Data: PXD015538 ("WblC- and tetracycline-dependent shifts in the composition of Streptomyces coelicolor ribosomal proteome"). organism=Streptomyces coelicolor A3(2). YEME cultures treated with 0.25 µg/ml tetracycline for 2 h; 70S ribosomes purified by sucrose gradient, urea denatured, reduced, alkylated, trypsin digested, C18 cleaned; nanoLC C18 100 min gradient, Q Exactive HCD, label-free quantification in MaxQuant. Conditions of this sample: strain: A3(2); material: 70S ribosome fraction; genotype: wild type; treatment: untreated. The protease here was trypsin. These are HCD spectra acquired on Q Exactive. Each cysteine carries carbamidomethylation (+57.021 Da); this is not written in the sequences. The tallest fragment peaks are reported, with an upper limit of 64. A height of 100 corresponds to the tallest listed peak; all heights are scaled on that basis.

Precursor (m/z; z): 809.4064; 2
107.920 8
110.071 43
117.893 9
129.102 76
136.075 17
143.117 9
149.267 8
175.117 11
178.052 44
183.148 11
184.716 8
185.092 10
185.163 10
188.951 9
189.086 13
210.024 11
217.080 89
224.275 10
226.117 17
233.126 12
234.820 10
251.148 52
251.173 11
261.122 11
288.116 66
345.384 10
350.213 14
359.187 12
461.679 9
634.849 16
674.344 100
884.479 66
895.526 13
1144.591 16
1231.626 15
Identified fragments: y6 = 674.34; y8 = 884.48; y10 = 1144.59; y11 = 1231.63; b2 = 217.08; b3 = 288.12; y1-18 = 129.10; a2 = 189.09; internal SP = 185.09; internal PQ = 226.12; internal PY-28 = 233.13; internal PY = 261.12; imm(Y) = 136.08
Rank 1: TDAVSPYPLPQSTNK
Estimated probability: 90%
Close rivals: none
PTMs: none | Formula: C71H112N18O25 | Calculated mass: 1616.8046 Da | Cleavages seen: 6 of 14 | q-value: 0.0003 | Taxon: Streptomyces coelicolor | Neutral mass: 1616.798 Da | Order not fixed by the main ion series: T1-D2, P6-Y7, P8-L9, P10-K15